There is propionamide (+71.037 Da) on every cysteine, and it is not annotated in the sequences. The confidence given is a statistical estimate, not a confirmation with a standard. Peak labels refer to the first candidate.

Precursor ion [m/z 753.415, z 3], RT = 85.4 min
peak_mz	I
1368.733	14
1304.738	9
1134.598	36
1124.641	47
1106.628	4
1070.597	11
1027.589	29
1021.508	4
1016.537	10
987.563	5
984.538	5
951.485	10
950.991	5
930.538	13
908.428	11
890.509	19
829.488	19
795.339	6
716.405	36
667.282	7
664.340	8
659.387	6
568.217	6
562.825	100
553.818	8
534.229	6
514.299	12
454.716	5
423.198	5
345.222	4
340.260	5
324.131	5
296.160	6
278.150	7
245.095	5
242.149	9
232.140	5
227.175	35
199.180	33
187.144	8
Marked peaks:
mz,ion
199.180,a2
227.175,b2
232.140,y2
242.149,int. IQ
245.095,int. PM(+15.99)
278.150,int. PPT-H2O
296.160,int. PPT
324.131,int. GHE
340.260,b3
345.222,y3
423.198,int. VGHE
514.299,y10++
553.818,y11-H2O++
562.825,y11++
659.387,y6
716.405,y7
829.488,y8
890.509,b8
930.538,y9
950.991,y18-H2O++
951.485,y18-NH3++
984.538,y19-CH4SO++
987.563,b9
1016.537,y19++
1027.589,y10
1070.597,b10-CH4SO
1106.628,y11-H2O
1124.641,y11
1134.598,b10
1304.738,y13-CH4SO
1368.733,y13
Matches:
1) LLIQVGHEPM(+15.99)PPTIGTNVLGR | confident
Calculated mass: 2257.2253 Da
Share of listed intensity explained: 89%
Bond coverage: 12 of 20
From protein: Mitochondrial carrier homolog 1 (MTCH1, A7YY65)

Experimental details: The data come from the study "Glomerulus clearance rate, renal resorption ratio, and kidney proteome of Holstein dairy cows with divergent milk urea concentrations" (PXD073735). Sample source (organism): Bos taurus. Recorded for this sample: strain: German Holstein; material: kidney cortex and medulla; medium: total mixed ration, 15% crude protein. Protease used: trypsin. Spectra were acquired on Q Exactive HF.